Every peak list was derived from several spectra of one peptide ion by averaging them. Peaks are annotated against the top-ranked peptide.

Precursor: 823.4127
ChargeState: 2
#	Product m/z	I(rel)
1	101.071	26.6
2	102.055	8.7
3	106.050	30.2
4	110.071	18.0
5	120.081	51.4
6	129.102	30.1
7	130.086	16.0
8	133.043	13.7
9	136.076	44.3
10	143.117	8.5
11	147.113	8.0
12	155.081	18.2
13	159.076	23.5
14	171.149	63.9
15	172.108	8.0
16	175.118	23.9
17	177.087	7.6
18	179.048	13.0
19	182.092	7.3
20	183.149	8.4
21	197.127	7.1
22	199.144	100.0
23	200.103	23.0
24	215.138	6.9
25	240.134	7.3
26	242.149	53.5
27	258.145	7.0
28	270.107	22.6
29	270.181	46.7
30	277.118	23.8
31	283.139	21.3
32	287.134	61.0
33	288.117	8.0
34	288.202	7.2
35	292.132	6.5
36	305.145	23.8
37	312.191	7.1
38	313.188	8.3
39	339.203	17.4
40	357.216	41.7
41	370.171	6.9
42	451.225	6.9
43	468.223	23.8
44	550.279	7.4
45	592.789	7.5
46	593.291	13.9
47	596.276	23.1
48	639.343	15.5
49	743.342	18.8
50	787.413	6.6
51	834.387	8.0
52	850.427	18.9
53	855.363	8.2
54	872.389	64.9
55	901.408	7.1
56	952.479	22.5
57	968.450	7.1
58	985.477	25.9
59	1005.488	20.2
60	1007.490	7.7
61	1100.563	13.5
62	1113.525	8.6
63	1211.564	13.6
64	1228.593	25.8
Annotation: 106.050 -> y1 +S, 177.087 -> y2 +A, 305.145 -> y3 +Q, 1007.490 -> y9, 199.144 -> b2 +VV, 270.181 -> b3 +A, 357.216 -> b4 +S, 639.343 -> b7 +PGQ, 952.479 -> b10 +GQQ, 1228.593 -> b12 +FE, 159.076 -> y2-H2O, 287.134 -> y3-H2O, 288.117 -> y3-NH3, 339.203 -> b4-H2O, 1211.564 -> b12-NH3, 171.149 -> a2, 155.081 -> int PG, 172.108 -> int QA-CO, 200.103 -> int QA, 240.134 -> int VAS-H2O, 242.149 -> int IQ, 258.145 -> int VAS, 277.118 -> int FE, 283.139 -> int PGQ, 313.188 -> int IQA, 370.171 -> int SPGQ, 468.223 -> int PGQGQ, 596.276 -> int PGQGQQ, 101.071 -> immonium Q, 102.055 -> immonium E, 120.081 -> immonium F
ID: VVASPGQGQQFEIQAS (very high, 99%)
Mods: none | Calculated monoisotopic mass: 1644.8107 Da | Cleavages seen: 9 of 15 | From protein: Asparagine--tRNA ligase (asnS, P0A8M0) | Order taken from the database: P5-Q7, G8-Q10, F11-E12

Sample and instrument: The origin of the sample is Escherichia coli. The fragments were produced by HCD.